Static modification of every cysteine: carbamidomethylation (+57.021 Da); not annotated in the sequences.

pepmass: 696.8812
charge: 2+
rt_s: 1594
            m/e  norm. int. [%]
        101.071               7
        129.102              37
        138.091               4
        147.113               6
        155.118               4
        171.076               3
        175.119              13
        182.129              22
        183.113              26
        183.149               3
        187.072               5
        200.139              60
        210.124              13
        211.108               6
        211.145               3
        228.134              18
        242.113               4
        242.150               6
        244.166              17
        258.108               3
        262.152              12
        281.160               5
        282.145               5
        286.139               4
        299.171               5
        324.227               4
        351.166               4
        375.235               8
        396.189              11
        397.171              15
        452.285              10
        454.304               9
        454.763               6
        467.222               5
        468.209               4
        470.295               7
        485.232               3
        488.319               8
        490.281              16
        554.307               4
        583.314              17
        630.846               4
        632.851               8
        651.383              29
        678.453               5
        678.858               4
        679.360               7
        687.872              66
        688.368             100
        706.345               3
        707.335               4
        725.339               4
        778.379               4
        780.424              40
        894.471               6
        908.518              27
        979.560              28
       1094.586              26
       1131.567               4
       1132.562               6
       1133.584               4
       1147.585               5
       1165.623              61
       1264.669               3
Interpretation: QVADAKEYLLSR
Match confidence: high, 99%
Matched intensity: 74%
Backbone bonds with an ion: 11 of 11
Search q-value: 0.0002
Taxon: Anaerostipes caccae
Order not fixed by the main ion series: none
What each peak is:
101.071 a1
175.119 y1
187.072 int. AD
200.139 a2
210.124 b2-H2O
211.108 b2-NH3
228.134 b2
258.108 int. ADA
262.152 y2
281.160 b3-H2O
282.145 b3-NH3
286.139 int. VAD
299.171 b3
375.235 y3
396.189 b4-H2O
397.171 b4-NH3
454.763 y7++
467.222 b5-H2O
468.209 b5-NH3
485.232 b5
488.319 y4
490.281 y8++
583.314 y10++
632.851 y11++
651.383 y5
687.872 prec-H2O++
688.368 prec-NH3++
725.339 b7-NH3
780.424 y6
908.518 y7
979.560 y8
1094.586 y9
1165.623 y10

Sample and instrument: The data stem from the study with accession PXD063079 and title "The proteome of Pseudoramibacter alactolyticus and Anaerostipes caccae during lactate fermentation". Organisms in this study: Anaerostipes caccae and Pseudoramibacter alactolyticus. Recorded for this sample: material: cells; time: mid-exponential phase. enzyme=trypsin. These are HCD spectra acquired on Q Exactive.